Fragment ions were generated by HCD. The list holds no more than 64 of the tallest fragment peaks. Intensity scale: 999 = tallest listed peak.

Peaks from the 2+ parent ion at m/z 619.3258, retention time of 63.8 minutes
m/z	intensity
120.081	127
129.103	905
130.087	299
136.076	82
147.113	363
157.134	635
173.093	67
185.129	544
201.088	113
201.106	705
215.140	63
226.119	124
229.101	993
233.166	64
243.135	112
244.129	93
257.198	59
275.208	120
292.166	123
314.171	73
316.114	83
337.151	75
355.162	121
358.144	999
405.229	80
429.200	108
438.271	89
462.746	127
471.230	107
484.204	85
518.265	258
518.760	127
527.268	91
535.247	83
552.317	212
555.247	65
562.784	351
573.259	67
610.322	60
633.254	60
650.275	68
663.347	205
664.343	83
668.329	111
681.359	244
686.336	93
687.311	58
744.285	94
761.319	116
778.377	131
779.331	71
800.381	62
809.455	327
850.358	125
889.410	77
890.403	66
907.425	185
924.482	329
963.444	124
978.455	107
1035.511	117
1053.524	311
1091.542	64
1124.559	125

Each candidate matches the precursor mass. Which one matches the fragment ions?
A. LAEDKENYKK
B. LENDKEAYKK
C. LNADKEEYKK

The answer is LAEDKENYKK, option A. The number of matched b and y ions is 20 for A, 9 for B and 8 for C.

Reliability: 0.99
Annotation: 147.113: y1, 275.208: y2, 438.271: y3, 552.317: y4, 681.359: y5, 809.455: y6, 405.229: y6^2, 924.482: y7, 462.746: y7^2, 1053.524: y8, 527.268: y8^2, 1124.559: y9, 562.784: y9^2, 185.129: b2, 314.171: b3, 429.200: b4, 686.336: b6, 800.381: b7, 963.444: b8, 1091.542: b9, 129.103: y1-H2O, 130.087: y1-NH3, 257.198: y2-H2O, 663.347: y5-H2O, 1035.511: y8-H2O, 518.265: y8-H2O^2, 668.329: b6-H2O, 157.134: a2, 610.322: prec-H2O^2, 173.093: internal AE-CO, 201.088: internal AE, 244.129: internal DK, 292.166: internal YK, 316.114: internal AED, 136.076: imm. Y